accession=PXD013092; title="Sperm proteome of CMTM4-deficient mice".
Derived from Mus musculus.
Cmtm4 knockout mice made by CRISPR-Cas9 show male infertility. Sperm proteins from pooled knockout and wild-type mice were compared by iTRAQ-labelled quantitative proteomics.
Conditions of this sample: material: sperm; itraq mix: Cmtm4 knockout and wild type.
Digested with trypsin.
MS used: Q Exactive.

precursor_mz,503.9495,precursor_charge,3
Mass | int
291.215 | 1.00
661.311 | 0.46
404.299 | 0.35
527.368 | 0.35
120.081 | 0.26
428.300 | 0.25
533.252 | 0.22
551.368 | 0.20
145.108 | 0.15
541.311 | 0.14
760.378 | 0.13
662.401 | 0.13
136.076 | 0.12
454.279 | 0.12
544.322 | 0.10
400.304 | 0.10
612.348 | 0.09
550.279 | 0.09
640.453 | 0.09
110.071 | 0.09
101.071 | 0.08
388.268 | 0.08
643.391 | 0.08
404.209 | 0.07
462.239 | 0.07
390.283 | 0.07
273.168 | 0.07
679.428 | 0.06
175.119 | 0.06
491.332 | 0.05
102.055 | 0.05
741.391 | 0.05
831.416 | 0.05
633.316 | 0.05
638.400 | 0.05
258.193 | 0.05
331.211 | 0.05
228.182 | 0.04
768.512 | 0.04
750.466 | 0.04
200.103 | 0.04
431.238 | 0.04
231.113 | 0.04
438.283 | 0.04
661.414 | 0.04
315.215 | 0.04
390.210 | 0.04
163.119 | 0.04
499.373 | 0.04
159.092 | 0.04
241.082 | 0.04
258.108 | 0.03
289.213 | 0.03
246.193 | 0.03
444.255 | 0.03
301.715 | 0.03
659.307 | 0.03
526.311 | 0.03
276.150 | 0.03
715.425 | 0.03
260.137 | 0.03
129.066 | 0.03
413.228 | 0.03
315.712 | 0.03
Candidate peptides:
1. [iTRAQ4plex]-QMEQVAQFLK[iTRAQ4plex], 0.99
Elemental formula: C62[13C]6H112N16[15N]2O18S
Calculated mass: 1508.8265 Da
Bonds covered: 9 of 9
Source protein: Transgelin (Tagln, P37804)
Protein positions: 90-99
Order taken from the database: none
Matched peaks: 101.071 (Imm-Q), 102.055 (Imm-E), 120.081 (Imm-F), 145.108 (whole tag), 200.103 (internal-AQ), 258.108 (internal-EQ), 273.168 (b1), 291.215 (y1), 404.209 (b2), 404.299 (y2), 413.228 (y9³⁺), 533.252 (b3), 551.368 (y3), 633.316 (a4), 661.311 (b4), 661.414 (y4-H2O), 662.401 (y4-NH3), 679.428 (y4), 750.466 (y5), 760.378 (b5), 831.416 (b6)